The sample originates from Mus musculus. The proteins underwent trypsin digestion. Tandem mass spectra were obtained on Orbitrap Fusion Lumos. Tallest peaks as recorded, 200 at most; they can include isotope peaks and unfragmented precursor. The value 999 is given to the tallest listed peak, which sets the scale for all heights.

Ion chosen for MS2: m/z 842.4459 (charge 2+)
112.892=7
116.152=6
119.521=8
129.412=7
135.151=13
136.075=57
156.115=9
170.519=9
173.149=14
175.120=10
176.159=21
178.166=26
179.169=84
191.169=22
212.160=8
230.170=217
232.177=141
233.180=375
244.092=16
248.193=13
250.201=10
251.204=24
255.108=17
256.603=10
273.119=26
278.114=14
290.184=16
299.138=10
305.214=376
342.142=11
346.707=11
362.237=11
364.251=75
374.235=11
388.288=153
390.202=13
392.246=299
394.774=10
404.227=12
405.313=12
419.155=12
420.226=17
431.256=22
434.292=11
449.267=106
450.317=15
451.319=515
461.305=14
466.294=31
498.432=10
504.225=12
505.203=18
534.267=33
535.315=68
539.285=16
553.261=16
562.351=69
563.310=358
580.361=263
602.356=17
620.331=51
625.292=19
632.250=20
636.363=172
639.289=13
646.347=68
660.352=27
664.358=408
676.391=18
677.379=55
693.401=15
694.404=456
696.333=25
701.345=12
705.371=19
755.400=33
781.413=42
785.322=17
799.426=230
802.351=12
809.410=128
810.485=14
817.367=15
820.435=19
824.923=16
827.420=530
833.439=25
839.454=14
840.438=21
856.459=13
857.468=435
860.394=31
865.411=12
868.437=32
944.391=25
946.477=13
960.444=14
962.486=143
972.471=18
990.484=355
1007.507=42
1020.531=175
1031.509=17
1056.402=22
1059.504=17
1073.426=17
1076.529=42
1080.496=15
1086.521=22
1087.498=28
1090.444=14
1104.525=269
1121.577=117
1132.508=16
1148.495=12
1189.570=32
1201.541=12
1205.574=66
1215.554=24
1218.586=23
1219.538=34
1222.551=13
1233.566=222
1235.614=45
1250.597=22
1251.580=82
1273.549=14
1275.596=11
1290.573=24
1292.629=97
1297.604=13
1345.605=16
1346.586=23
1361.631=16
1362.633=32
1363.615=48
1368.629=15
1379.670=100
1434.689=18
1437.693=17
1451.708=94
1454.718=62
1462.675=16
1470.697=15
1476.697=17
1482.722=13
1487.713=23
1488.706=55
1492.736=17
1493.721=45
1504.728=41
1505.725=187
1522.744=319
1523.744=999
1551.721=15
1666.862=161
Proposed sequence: [TMTpro]-SGNTYYNEK[TMTpro] (prob. 99%)
Mods: a TMTpro tag on the N-terminus and a TMTpro tag on K9; Mass error: +0.7 ppm; Matched intensity: 57%; Backbone bonds with an ion: 8 of 8; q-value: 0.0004; Observed mass: 1682.877 Da
Assigned peaks: 135.151 reporter | 136.075 Y immonium | 244.092 internal NE | 255.108 internal GNT-H2O | 273.119 internal GNT | 278.114 internal YN | 305.214 whole tag | 364.251 a1 | 392.246 b1 | 431.256 b2-H2O | 434.292 y1-NH3 | 449.267 b2 | 451.319 y1 | 535.315 a3 | 562.351 y2-H2O | 563.310 b3 | 580.361 y2 | 636.363 a4 | 646.347 b4-H2O | 664.358 b4 | 676.391 y3-H2O | 677.379 y3-NH3 | 694.404 y3 | 799.426 a5 | 809.410 b5-H2O | 827.420 b5 | 833.439 precursor-H2O^2 | 839.454 y4-H2O | 840.438 y4-NH3 | 857.468 y4 | 962.486 a6 | 972.471 b6-H2O | 990.484 b6 | 1020.531 y5 | 1076.529 a7 | 1086.521 b7-H2O | 1087.498 b7-NH3 | 1104.525 b7 | 1121.577 y6 | 1205.574 a8 | 1215.554 b8-H2O | 1218.586 y7-NH3 | 1233.566 b8 | 1235.614 y7